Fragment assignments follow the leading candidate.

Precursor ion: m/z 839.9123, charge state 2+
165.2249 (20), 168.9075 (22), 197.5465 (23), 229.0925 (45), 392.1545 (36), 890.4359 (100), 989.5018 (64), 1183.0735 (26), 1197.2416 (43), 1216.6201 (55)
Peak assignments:
y7: 890.4359
y8 +V: 989.5018
y10 +NI: 1216.6201
b2 +NN: 229.0925
b3 +Y: 392.1545
Interpretation: NNYANIVPFNDIER 90%
Calculated monoisotopic mass: 1677.8111 Da; Mass error: -0.6 ppm; Share of listed intensity explained: 69%; Backbone bonds with an ion: 5 of 13; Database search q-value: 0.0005; Precursor neutral mass: 1677.810 Da

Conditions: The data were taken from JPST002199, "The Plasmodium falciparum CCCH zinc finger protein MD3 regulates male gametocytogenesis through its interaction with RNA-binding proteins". The sample: organism: Plasmodium falciparum. The digest was prepared with trypsin. Ion dissociation was performed by HCD.